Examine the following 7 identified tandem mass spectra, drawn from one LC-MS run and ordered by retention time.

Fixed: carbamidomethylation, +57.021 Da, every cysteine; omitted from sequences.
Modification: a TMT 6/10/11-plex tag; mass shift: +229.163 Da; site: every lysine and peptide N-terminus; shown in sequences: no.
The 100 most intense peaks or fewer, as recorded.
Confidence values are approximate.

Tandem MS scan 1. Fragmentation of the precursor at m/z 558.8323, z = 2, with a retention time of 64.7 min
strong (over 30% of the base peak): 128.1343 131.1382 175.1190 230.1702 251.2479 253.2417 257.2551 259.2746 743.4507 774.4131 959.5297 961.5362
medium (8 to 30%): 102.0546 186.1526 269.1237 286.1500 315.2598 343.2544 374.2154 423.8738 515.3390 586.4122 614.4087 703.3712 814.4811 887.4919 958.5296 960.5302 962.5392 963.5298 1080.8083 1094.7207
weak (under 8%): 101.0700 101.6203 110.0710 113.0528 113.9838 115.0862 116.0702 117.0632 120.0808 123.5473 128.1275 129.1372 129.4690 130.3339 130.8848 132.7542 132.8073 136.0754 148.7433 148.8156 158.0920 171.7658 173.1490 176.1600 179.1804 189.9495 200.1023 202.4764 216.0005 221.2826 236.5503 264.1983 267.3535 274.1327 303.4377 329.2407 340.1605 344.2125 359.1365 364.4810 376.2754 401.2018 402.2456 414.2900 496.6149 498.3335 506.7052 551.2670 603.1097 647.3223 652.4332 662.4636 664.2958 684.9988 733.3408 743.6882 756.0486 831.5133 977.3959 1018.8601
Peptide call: IATVEAQR
P(correct): 0.99
Elemental formula: C45[13C]4H86N13[15N]O15
Cleavages seen: 7 of 7
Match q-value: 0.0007
Taxon: Mytilus galloprovincialis
Peak assignments: 101.0700 -> Imm-Q | 102.0546 -> Imm-E | 128.1275 -> tag reporter | 128.1343 -> tag reporter | 129.1372 -> tag reporter | 131.1382 -> tag reporter | 158.0920 -> y1-NH3+ | 175.1190 -> y1+ | 230.1702 -> whole tag | 286.1500 -> y2-NH3+ | 315.2598 -> a1+ | 343.2544 -> b1+ | 374.2154 -> y3+ | 401.2018 -> int ATVE | 414.2900 -> b2+ | 515.3390 -> b3+ | 586.4122 -> a4+ | 614.4087 -> b4+ | 703.3712 -> y6+ | 743.4507 -> b5+ | 774.4131 -> y7+ | 814.4811 -> b6+

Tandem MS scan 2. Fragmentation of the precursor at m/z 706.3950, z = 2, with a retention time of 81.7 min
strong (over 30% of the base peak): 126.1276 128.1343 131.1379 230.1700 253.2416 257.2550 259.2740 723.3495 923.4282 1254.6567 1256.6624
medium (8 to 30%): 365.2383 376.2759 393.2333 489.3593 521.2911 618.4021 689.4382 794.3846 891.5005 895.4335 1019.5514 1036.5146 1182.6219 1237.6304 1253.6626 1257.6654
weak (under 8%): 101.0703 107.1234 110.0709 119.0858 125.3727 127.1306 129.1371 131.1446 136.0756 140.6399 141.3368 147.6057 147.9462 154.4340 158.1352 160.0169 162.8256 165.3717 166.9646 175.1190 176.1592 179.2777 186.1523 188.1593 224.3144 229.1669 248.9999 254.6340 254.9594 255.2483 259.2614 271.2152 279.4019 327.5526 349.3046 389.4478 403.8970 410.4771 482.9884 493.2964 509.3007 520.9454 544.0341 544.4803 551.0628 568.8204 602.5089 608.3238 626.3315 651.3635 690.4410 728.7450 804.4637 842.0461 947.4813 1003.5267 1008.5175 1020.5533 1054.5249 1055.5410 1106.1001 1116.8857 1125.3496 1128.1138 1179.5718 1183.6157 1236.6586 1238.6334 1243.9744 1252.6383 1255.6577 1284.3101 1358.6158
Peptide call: YQSDAELK
P(correct): 0.99
Elemental formula: C57[13C]8H104N12[15N]2O20
Cleavages seen: 7 of 7
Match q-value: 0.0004
Taxon: Mytilus galloprovincialis
Peak assignments: 101.0703 -> Imm-Q | 126.1276 -> tag reporter | 127.1306 -> tag reporter | 128.1343 -> tag reporter | 129.1371 -> tag reporter | 131.1379 -> tag reporter | 131.1446 -> tag reporter | 136.0756 -> Imm-Y | 230.1700 -> whole tag | 365.2383 -> a1+ | 376.2759 -> y1+ | 393.2333 -> b1+ | 489.3593 -> y2+ | 493.2964 -> a2+ | 521.2911 -> b2+ | 608.3238 -> b3+ | 618.4021 -> y3+ | 689.4382 -> y4+ | 690.4410 -> y4+ M+1 | 723.3495 -> b4+ | 794.3846 -> b5+ | 804.4637 -> y5+ | 891.5005 -> y6+ | 895.4335 -> a6+ | 923.4282 -> b6+ | 1008.5175 -> a7+ | 1019.5514 -> y7+ | 1020.5533 -> y7+ M+1 | 1036.5146 -> b7+

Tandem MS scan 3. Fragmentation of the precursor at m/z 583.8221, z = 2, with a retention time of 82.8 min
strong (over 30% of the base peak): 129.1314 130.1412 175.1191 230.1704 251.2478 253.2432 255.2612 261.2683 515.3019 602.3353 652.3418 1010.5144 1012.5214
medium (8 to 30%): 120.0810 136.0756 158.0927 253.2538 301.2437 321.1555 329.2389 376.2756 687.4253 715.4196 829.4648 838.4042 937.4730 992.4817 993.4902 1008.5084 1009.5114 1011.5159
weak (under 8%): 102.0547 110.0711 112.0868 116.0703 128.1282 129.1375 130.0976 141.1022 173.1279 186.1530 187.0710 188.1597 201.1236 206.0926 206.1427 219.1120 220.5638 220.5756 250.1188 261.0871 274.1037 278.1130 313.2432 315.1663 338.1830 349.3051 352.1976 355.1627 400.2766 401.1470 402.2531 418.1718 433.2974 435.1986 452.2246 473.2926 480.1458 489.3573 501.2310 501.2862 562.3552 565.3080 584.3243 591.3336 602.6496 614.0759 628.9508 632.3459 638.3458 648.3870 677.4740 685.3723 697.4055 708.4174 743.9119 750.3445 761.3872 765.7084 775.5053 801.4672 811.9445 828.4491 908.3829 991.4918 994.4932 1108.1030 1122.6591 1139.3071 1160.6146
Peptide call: VADSLNYR
P(correct): 0.99
Elemental formula: C48[13C]4H84N13[15N]O16
Cleavages seen: 7 of 7
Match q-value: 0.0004
Taxon: Mytilus galloprovincialis
Peak assignments: 112.0868 -> Imm-R-NH3 | 128.1282 -> tag reporter | 129.1314 -> tag reporter | 129.1375 -> tag reporter | 130.1412 -> tag reporter | 136.0756 -> Imm-Y | 158.0927 -> y1-NH3+ | 175.1191 -> y1+ | 230.1704 -> whole tag | 274.1037 -> int ADS | 301.2437 -> a1+ | 315.1663 -> int SLN | 321.1555 -> y2-NH3+ | 329.2389 -> b1+ | 338.1830 -> y2+ | 400.2766 -> b2+ | 435.1986 -> y3-NH3+ | 452.2246 -> y3+ | 515.3019 -> b3+ | 565.3080 -> y4+ | 602.3353 -> b4+ | 652.3418 -> y5+ | 687.4253 -> a5+ | 697.4055 -> b5-H2O+ | 715.4196 -> b5+ | 750.3445 -> y6-NH3+ | 801.4672 -> a6+ | 829.4648 -> b6+ | 838.4042 -> y7+

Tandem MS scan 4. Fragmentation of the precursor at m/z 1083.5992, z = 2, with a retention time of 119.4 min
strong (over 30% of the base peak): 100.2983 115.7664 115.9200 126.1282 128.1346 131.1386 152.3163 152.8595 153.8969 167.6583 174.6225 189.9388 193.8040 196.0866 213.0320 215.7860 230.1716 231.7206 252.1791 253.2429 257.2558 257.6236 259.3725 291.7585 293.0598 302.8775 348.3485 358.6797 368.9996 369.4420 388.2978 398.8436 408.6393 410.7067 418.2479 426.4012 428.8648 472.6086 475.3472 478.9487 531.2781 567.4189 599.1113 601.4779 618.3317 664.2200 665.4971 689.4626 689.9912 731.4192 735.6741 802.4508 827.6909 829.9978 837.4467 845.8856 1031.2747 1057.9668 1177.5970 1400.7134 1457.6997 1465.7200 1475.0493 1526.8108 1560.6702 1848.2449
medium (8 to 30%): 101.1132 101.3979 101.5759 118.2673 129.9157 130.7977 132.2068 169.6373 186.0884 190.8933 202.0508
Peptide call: STAELATETGSTDVVVK
P(correct): 0.90
Elemental formula: C87[13C]8H162N20[15N]2O34
Cleavages seen: 5 of 16
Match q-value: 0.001
Taxon: Mytilus galloprovincialis
Peak assignments: 126.1282 -> tag reporter | 128.1346 -> tag reporter | 131.1386 -> tag reporter | 230.1716 -> whole tag | 418.2479 -> b2+ | 475.3472 -> y2+ | 618.3317 -> b4+ | 731.4192 -> b5+ | 802.4508 -> b6+

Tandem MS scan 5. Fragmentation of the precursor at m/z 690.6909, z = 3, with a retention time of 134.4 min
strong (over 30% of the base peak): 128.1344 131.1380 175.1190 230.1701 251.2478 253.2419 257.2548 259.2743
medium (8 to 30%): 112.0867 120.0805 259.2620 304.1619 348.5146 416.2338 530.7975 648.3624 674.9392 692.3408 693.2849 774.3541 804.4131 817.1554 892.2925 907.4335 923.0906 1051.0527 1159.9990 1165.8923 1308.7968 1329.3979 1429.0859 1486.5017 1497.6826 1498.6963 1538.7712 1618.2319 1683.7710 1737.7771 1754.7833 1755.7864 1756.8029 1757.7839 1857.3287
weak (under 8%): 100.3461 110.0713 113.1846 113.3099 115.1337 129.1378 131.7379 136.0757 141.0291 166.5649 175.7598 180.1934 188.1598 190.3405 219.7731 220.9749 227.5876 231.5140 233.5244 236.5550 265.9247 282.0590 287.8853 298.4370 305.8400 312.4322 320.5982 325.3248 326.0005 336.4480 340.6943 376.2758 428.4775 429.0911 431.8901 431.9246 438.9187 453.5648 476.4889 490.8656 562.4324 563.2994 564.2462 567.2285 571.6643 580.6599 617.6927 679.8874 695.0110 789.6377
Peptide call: ADFESQIKEMEER
P(correct): 0.90
Elemental formula: C83[13C]8H146N20[15N]2O30S
Cleavages seen: 8 of 12
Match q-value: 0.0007
Peak assignments: 112.0867 -> Imm-R-NH3 | 120.0805 -> Imm-F | 128.1344 -> tag reporter | 129.1378 -> tag reporter | 131.1380 -> tag reporter | 175.1190 -> y1+ | 230.1701 -> whole tag | 304.1619 -> y2+ | 416.2338 -> b2+ | 563.2994 -> b3+ | 564.2462 -> y4+ | 692.3408 -> b4+ | 693.2849 -> y5+ | 907.4335 -> b6+

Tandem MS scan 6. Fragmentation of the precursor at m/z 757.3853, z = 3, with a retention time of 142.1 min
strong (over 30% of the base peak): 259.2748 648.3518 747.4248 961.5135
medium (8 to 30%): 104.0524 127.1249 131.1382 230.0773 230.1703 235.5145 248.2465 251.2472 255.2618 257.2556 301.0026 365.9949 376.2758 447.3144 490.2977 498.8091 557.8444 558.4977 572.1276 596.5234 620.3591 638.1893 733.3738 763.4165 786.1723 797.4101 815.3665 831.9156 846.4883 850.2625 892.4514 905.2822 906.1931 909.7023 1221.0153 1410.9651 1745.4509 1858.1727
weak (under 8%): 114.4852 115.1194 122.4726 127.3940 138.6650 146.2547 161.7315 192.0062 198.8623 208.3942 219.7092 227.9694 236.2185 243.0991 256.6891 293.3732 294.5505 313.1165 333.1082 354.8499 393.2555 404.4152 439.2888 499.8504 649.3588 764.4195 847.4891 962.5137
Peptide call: VDGFVVDNTAMEDNSAK
P(correct): 0.99
Elemental formula: C91[13C]8H158N22[15N]2O34S
Cleavages seen: 8 of 16
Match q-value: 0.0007
Peak assignments: 104.0524 -> Imm-M | 127.1249 -> tag reporter | 131.1382 -> tag reporter | 230.1703 -> whole tag | 376.2758 -> y1+ | 447.3144 -> y2+ | 620.3591 -> a4+ | 648.3518 -> b4+ | 649.3588 -> b4+ M+1 | 747.4248 -> b5+ | 763.4165 -> y5+ | 764.4195 -> y5+ M+1 | 846.4883 -> b6+ | 847.4891 -> b6+ M+1 | 892.4514 -> y6+ | 961.5135 -> b7+ | 962.5137 -> b7+ M+1

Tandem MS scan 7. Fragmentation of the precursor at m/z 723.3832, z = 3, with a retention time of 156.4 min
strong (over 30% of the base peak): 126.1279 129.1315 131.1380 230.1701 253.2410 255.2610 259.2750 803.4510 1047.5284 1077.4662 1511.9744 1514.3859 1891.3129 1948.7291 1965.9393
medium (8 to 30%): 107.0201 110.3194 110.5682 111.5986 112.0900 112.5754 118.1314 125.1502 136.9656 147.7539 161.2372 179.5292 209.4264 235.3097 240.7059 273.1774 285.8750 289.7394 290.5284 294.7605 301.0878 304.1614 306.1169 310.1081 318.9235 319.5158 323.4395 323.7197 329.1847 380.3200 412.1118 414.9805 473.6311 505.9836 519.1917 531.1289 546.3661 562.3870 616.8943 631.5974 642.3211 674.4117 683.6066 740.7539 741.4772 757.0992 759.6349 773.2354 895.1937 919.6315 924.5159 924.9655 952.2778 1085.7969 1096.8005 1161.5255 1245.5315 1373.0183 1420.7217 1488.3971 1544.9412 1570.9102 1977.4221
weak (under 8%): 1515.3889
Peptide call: ISMLEEDIMKSEER
P(correct): 0.90
Elemental formula: C86[13C]8H160N20[15N]2O31S2
Cleavages seen: 4 of 13
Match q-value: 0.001
Peak assignments: 126.1279 -> tag reporter | 129.1315 -> tag reporter | 131.1380 -> tag reporter | 230.1701 -> whole tag | 304.1614 -> y2+ | 674.4117 -> b4+ | 803.4510 -> b5+ | 1047.5284 -> b7+

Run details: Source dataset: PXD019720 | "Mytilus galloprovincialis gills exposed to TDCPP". The sample was obtained from Mytilus galloprovincialis. Mediterranean mussels were exposed for 7 and 28 days to seawater (control), an acetone solvent control, or 10 µg/L of the flame retardant TDCPP, and their gill proteomes were compared. Gill protein pools from the six treatments were labelled with TMT 6-plex, with one pool per treatment in each of three multiplexed experiments. Each experiment was split into eight high-pH reversed-phase fractions. Sample details: run type: fraction series; material: gills; mixed conditions: control, solvent control (acetone) and TDCPP 10 µg/L at 7 and 28 days; extract: high pH reversed-phase peptide fraction; fraction: fraction 3. The digestion used trypsin. The instrument used was LTQ Orbitrap Elite.